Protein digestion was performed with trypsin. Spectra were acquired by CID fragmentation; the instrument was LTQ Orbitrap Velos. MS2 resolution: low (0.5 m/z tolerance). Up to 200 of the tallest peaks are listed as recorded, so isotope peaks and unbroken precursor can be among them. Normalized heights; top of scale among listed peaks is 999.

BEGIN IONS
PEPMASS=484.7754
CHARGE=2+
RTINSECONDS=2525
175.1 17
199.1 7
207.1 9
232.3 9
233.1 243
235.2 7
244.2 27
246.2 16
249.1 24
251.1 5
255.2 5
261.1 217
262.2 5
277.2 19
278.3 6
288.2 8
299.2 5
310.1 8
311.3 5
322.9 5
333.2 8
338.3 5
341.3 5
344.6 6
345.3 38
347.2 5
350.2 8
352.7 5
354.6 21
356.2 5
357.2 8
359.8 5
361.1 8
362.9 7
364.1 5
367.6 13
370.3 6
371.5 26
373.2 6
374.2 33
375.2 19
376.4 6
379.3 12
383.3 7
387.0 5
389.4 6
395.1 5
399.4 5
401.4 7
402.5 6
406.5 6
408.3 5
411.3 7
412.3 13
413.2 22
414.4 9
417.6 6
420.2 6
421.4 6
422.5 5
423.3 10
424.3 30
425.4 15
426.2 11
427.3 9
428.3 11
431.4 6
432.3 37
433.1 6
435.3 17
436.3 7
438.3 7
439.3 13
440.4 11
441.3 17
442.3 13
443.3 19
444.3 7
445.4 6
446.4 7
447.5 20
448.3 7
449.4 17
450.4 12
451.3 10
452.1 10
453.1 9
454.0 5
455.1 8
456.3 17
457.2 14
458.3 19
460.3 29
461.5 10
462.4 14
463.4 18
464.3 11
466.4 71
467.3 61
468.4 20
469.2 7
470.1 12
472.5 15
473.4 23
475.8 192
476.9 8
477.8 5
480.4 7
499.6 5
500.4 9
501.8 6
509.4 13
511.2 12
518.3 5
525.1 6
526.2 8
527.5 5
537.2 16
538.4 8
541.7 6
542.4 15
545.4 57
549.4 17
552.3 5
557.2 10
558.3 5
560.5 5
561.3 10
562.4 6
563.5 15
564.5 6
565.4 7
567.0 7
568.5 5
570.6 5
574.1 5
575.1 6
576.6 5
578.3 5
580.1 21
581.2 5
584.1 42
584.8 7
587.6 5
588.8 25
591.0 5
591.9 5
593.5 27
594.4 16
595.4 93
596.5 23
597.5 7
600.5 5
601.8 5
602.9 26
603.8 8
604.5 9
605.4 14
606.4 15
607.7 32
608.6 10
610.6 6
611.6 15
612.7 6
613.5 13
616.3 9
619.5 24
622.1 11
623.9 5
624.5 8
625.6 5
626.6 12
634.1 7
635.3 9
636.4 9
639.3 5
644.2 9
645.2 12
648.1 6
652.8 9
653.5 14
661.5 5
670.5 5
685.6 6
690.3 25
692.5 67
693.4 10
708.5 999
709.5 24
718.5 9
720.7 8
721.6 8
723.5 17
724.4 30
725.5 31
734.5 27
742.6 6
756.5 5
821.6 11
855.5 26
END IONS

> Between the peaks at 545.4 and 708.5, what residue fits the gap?
Gap of 163.1 observed, consistent with residue mass 163.1 for tyrosine (Y).

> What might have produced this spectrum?
1) FIYSLTPK [98%]

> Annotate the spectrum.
{"345.3": "y3", "545.4": "y5", "708.5": "y6", "261.1": "b2", "424.3": "b3", "725.5": "b6", "233.1": "a2", "475.8": "prec-H2O^2", "709.5": "y6+i"}

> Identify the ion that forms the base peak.
For m/z 708.5, the assignment is y6: the last 6 residues (YSLTPK), charge 1+.

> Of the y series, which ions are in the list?
y3, y5 and y6.